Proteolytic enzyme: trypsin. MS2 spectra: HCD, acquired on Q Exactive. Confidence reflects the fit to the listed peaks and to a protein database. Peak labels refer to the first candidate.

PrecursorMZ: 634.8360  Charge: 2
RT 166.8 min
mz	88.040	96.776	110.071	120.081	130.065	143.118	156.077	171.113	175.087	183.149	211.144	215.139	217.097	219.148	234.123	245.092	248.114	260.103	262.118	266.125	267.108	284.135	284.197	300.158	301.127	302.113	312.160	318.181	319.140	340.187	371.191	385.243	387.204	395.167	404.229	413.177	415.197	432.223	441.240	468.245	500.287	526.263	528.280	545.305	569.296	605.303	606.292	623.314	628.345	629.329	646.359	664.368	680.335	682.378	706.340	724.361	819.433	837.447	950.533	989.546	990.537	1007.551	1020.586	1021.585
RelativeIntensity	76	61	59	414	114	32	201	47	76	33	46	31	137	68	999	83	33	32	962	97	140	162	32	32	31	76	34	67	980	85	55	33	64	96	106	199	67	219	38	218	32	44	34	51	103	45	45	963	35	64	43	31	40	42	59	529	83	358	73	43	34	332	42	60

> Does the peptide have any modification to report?
No.

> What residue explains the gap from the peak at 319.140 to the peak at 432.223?
The match is leucine or isoleucine (L/I): gap 113.083, residue mass 113.084.

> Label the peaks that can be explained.
156.077 y1, 284.135 y2, 413.177 y3, 526.263 y4, 623.314 y5, 312.160 y5(2+), 724.361 y6, 837.447 y7, 950.533 y8, 1007.551 y9, 262.118 b2, 319.140 b3, 432.223 b4, 545.305 b5, 646.359 b6, 266.125 y2-18, 267.108 y2-17, 395.167 y3-18, 605.303 y5-18, 606.292 y5-17, 819.433 y7-18, 989.546 y9-18, 569.296 y10-17(2+), 245.092 b2-17, 301.127 b3-18, 302.113 b3-17, 415.197 b4-17, 528.280 b5-17, 628.345 b6-18, 629.329 b6-17, 234.123 a2, 404.229 a4, 143.118 internal-GL-28, 171.113 internal-GL, 183.149 internal-PI-28, 211.144 internal-PI, 215.139 internal-LT, 284.197 internal-GLL, 318.181 internal-FGL, 340.187 internal-PIE, 371.191 internal-IEQ, 385.243 internal-GLLT, 468.245 internal-PIEQ, 110.071 immonium H, 120.081 immonium F

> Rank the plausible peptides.
NFGLLTPIEQH (confidence 99%)

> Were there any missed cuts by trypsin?
Zero.

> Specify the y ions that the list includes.
y1, y2, y3, y4, y5, y6, y7, y8 and y9.

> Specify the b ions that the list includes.
b2, b3, b4, b5 and b6.